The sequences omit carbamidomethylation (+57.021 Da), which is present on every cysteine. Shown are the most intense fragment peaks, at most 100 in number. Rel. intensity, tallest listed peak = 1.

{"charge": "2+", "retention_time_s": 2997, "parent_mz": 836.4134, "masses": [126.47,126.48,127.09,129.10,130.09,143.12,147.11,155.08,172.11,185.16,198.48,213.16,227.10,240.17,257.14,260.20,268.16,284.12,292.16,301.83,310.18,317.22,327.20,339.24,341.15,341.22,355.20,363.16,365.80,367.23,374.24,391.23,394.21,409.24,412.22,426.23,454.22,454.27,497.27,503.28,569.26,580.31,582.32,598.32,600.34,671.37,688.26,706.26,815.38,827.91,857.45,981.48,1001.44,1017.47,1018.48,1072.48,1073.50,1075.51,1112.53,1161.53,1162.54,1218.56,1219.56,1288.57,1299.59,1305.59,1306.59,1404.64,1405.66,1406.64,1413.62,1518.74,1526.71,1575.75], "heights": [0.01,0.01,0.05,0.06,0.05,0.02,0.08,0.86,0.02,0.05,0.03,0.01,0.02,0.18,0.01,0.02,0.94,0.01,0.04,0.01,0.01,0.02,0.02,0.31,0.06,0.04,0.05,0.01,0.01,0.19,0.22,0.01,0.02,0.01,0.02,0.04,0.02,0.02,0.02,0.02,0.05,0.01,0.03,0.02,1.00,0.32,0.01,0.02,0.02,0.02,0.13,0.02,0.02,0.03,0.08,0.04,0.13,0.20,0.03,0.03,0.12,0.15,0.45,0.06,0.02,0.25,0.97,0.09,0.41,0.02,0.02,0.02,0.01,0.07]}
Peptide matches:
  PGIVSGSGCWAPEGGIK - near certain, 99%
Formula: C73H114N20O23S
Explained intensity: 61%
From protein: Uncharacterized protein (SMACR_03622, A0A8S9A2C8)
Precursor neutral mass: 1670.812 Da
Cleavage: one end was not made by the enzyme
Residues the ladder does not order: P1-G2, G8-C9
Identified fragments: {"147.11": "y1", "260.20": "y2", "317.22": "y3", "374.24": "y4", "503.28": "y5", "600.34": "y6", "671.37": "y7", "857.45": "y8", "1161.53": "y11", "1218.56": "y12", "1305.59": "y13", "155.08": "b2", "268.16": "b3", "367.23": "b4", "598.32": "b7", "815.38": "b9", "1001.44": "b10", "129.10": "y1-H2O", "130.09": "y1-NH3", "582.32": "y6-H2O", "1288.57": "y13-NH3", "580.31": "b7-H2O", "127.09": "a2", "240.17": "a3", "339.24": "a4", "185.16": "int IV-CO", "213.16": "int IV", "227.10": "int PE", "284.12": "int PEG", "341.15": "int PEGG"}

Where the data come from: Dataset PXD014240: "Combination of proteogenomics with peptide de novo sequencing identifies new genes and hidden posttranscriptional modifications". organism=Sordaria macrospora. Sample conditions: strain: R19027 (wild type); genotype: wild type; genome: PRJNA391581; material: mycelium; time: 7 days; medium: BMM liquid medium; method: trypsin digestion, pH 8. Digest: trypsin.